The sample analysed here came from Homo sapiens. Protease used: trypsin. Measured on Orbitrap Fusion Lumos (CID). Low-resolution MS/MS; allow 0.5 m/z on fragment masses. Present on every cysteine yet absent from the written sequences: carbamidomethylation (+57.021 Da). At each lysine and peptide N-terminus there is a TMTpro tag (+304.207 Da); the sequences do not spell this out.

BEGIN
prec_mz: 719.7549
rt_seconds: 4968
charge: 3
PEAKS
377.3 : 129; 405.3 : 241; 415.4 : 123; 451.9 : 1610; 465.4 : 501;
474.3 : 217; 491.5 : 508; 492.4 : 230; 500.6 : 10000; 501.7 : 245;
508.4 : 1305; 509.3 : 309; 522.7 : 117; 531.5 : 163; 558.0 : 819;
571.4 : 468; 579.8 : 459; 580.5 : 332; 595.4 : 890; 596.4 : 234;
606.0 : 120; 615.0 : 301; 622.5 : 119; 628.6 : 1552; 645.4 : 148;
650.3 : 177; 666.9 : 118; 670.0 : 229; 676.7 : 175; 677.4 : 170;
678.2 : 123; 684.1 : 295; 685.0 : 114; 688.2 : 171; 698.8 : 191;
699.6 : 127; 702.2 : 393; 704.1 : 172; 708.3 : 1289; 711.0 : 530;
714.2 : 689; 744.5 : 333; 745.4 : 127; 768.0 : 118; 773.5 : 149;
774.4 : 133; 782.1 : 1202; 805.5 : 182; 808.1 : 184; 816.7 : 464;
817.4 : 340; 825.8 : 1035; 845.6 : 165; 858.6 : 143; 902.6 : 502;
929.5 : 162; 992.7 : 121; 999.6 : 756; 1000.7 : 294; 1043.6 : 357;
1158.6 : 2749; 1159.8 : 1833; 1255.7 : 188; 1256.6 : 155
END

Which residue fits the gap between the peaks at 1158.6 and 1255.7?
They sit 97.1 apart, and that matches proline (P) (residue mass 97.1).

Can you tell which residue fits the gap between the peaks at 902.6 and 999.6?
Gap of 97.0 observed, consistent with residue mass 97.1 for proline (P).

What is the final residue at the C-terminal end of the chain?
Lysine, written K.

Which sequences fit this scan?
LLNVNANDPPPISGK (99%)

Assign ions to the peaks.
451.9 [y6++], 500.6 [y7++], 508.4 [y2], 509.3 [y2 iso1], 558.0 [y8++], 579.8 [b8++], 595.4 [y3], 596.4 [y3 iso1], 615.0 [y9++], 628.6 [b9++], 708.3 [y4], 744.5 [b4], 745.4 [b4 iso1], 782.1 [b12++], 825.8 [b13++], 902.6 [y6], 999.6 [y7], 1000.7 [y7 iso1], 1043.6 [b7], 1158.6 [b8], 1159.8 [b8 iso1], 1255.7 [b9], 1256.6 [b9 iso1]

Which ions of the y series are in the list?
y2, y3, y4, y6, y7, y8 and y9.

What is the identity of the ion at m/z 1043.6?
At m/z 1043.6: b7, corresponding to the first 7 residues (LLNVNAN), charge 1+.

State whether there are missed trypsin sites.
No missed cleavages.